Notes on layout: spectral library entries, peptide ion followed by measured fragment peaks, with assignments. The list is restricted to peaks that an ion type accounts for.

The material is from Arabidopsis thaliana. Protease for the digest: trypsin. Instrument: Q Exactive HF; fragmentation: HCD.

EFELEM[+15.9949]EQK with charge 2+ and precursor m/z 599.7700
102.055, 57% a1
120.081, 52% immonium F
129.102, 22% y1-H2O
130.086, 17% y1-NH3
147.113, 31% y1
215.139, 5% int EL-CO
225.123, 4% int EL-H2O
243.135, 11% int EL
249.123, 100% a2
257.162, 4% y2-H2O
258.144, 17% y2-NH3
259.108, 64% b2-H2O
275.171, 16% y2
277.085, 14% int EM[+15.9949]
277.118, 30% b2
386.200, 11% y3-H2O
388.153, 44% b3-H2O
404.215, 12% y3
406.160, 13% b3
487.250, 11% y4-CH4SO
551.249, 39% y4
616.292, 20% y5-CH4SO
662.283, 17% y5-H2O
663.263, 5% y5-NH3
680.292, 68% y5
729.373, 23% y6-CH4SO
793.377, 55% y6
858.420, 17% y7-CH4SO
904.408, 11% y7-H2O
922.416, 44% y7
Confidence: 0.99

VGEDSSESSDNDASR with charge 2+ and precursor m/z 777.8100
102.056, 15% immonium E
157.097, 19% b2
286.141, 19% b3
333.187, 19% y3
401.170, 26% b4
764.317, 22% y7
851.351, 100% y8
1067.415, 32% y10
1154.453, 22% y11
Confidence: 0.99

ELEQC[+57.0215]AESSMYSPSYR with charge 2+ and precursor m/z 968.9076
101.071, 3% immonium Q
102.055, 8% a1
133.043, 4% immonium C(cam)
175.119, 10% y1
201.086, 3% int AE
215.139, 24% a2
225.123, 16% b2-H2O
232.075, 3% int C[+57.0215]A
240.098, 18% int EQ-H2O
243.134, 20% b2
258.108, 20% int EQ
289.096, 7% int QC[+57.0215]
338.182, 6% y2
343.107, 7% int C[+57.0215]AE-H2O
354.165, 19% b3-H2O
361.118, 13% int C[+57.0215]AE
371.193, 11% int LEQ
372.176, 13% b3
400.128, 10% int EQC[+57.0215]-H2O
418.140, 5% int EQC[+57.0215]
425.213, 5% y3
482.225, 15% b4-H2O
489.177, 9% int EQC[+57.0215]A
500.236, 10% b4
505.241, 4% y4-NH3
522.267, 100% y4
609.299, 81% y5
642.255, 16% b5-H2O
660.267, 8% b5
713.292, 6% b6-H2O
731.303, 7% b6
772.362, 42% y6
774.316, 10% y13-H2O^2
842.336, 6% b7-H2O
860.346, 7% b7
903.402, 25% y7
947.379, 3% b8
990.435, 34% y8
1077.467, 60% y9
1188.495, 4% y10-H2O
1206.510, 40% y10
1277.546, 42% y11
1437.578, 35% y12
1565.636, 8% y13
1694.680, 3% y14
Confidence: 0.99

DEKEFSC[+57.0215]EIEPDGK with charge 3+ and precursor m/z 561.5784
102.056, 35% immonium E
120.081, 28% immonium F
129.102, 50% y1-H2O
130.086, 17% y1-NH3
133.043, 22% immonium C(cam)
147.113, 28% y1
186.123, 6% y2-H2O
204.134, 45% y2
213.087, 11% int PD
215.139, 13% int EI-CO
217.082, 31% a2
243.134, 11% int EI
245.077, 15% b2
290.080, 10% int C[+57.0215]E
319.162, 11% y3
398.204, 11% y4-H2O
416.213, 100% y4
484.202, 6% b4-H2O
527.246, 46% y5-H2O
545.258, 29% y5
649.282, 13% b5
658.339, 30% y6
769.367, 5% y7-H2O
787.378, 16% y7
1025.381, 13% b8
Confidence: 0.99

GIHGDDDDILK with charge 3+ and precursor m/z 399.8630
110.072, 31% immonium H
129.102, 55% y1-H2O
130.086, 51% y1-NH3
143.118, 16% a2
147.113, 90% y1
187.144, 3% y3^2
195.088, 7% int HG
199.181, 9% int IL-CO
201.123, 19% int DI-CO
203.066, 4% int DD-CO
227.177, 4% int IL
229.118, 16% int DI
231.062, 8% int DD
242.186, 14% y2-H2O
260.197, 100% y2
289.121, 5% b6-H2O^2
290.161, 15% b3-H2O
298.125, 5% b6^2
308.171, 31% b3
310.114, 15% int HGD
344.145, 6% int DDI
346.635, 4% b7-H2O^2
355.642, 5% b7^2
365.195, 6% b4
373.281, 33% y3
404.151, 4% b8-H2O^2
425.141, 19% int HGDD
462.210, 8% b5-H2O
470.295, 4% y4-H2O
480.221, 22% b5
488.308, 41% y4
577.236, 10% b6-H2O
585.326, 4% y5-H2O
595.248, 32% b6
603.335, 11% y5
692.266, 7% b7-H2O
710.276, 21% b7
807.290, 14% b8-H2O
825.302, 36% b8
938.383, 5% b9
Confidence: 0.99

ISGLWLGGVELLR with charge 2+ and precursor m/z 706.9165
159.092, 20% immonium W
173.128, 7% a2
175.120, 8% y1
183.113, 1% b2-H2O
201.123, 11% b2
230.149, 2% a3
240.134, 23% b3-H2O
258.145, 31% b3
272.176, 8% int LW-CO
288.203, 2% y2
300.170, 9% int LW
343.234, 33% a4
353.218, 1% b4-H2O
357.194, 7% int GLW
371.229, 12% b4
401.286, 5% y3
444.224, 22% int SGLW
470.277, 1% int GLWL
513.299, 4% y4-NH3
521.806, 1% y9^2
529.314, 12% a5
530.327, 7% y4
539.299, 5% b5-H2O
557.308, 26% b5
629.393, 2% y5
642.395, 2% a6
670.391, 7% b6
686.419, 16% y6
697.907, 1% precursor-H2O^2
726.411, 1% y7-NH3
727.410, 2% b7
743.441, 100% y7
856.525, 67% y8
1042.604, 57% y9
1155.696, 3% y10
1212.703, 10% y11
1299.743, 6% y12
Confidence: 0.99